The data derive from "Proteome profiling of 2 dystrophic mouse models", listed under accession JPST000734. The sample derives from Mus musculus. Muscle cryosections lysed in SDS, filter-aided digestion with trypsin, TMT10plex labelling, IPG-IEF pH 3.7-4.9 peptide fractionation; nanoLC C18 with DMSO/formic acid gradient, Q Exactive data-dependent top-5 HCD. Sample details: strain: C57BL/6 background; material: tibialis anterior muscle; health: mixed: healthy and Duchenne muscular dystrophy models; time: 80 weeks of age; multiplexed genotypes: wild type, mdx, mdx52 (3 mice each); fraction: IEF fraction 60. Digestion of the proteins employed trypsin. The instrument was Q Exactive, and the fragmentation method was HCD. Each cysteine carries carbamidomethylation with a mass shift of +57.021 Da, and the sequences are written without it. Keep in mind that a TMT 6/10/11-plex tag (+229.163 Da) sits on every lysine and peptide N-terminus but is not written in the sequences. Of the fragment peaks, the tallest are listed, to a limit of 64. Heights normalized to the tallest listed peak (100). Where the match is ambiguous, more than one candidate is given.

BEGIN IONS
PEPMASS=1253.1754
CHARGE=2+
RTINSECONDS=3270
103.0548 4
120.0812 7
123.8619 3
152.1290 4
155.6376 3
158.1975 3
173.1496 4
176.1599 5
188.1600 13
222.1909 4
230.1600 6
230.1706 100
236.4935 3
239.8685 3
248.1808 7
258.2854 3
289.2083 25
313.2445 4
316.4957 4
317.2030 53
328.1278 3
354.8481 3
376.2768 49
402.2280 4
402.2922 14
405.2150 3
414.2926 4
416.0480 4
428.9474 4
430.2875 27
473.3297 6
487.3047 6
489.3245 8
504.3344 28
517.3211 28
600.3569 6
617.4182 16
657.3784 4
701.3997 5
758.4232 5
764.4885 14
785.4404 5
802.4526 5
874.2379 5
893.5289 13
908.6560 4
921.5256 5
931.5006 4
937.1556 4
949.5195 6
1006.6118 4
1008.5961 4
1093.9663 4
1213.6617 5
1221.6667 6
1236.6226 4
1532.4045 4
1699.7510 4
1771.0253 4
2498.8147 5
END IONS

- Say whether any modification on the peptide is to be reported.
  Yes, this peptide has oxidation on M4.

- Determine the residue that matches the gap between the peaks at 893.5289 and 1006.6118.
  Observed difference: 113.0829. Matching residue: leucine or isoleucine (L/I). Residue mass: 113.0841.

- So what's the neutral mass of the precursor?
  The value is 2504.336 Da, the product of (m/z − 1.00728) and 2.

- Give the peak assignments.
  376.2768	y1 +K
504.3344	y2 +Q
617.4182	y3 +L
764.4885	y4 +F
893.5289	y5 +E
1006.6118	y6 +I
317.2030	b1 +S
430.2875	b2 +I
517.3211	b3 +S
487.3047	y2-NH3
600.3569	b4-CH4SO
701.3997	b5-CH4SO
802.4526	b6-CH4SO
949.5195	b7-CH4SO
289.2083	a1
402.2922	a2
489.3245	a3
120.0812	imm. F
230.1706	cleaved tag

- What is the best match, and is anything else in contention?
  SISM[+15.9949]TTFTQQEIEFLQK - confident, 98%

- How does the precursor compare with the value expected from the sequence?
  Taking 1253.1692 as the calculated m/z, the error equals +5.0 ppm.

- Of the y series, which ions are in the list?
  y1, y2, y3, y4, y5 and y6.